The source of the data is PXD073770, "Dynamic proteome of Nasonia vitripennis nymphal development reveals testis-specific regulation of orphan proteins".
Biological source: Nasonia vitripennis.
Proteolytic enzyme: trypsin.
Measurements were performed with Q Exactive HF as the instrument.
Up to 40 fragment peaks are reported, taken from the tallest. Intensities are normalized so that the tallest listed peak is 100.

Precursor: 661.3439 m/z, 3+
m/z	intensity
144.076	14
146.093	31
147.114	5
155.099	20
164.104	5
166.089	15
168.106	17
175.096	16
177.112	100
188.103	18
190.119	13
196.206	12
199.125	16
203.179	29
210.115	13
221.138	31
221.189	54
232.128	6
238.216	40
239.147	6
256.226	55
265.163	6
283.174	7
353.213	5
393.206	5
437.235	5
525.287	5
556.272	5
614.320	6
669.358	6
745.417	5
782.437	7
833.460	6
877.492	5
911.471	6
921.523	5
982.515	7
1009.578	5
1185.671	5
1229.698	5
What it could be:
1) TAIQAEIDSAAELIDFFK	probable
Modifications: none
Molecular formula: C90H140N20O30
Error: +2.7 ppm
Backbone bonds with an ion: 7 of 17
Protein's organism: Nasonia vitripennis
Neutral mass: 1981.010 Da
Order not shown by the fragments: T1-E6, I7-A10, D15-F17
Fragment assignments: 147.114 -> y1, 556.272 -> y4, 614.320 -> b6, 669.358 -> y5, 782.437 -> y6, 911.471 -> y7, 982.515 -> y8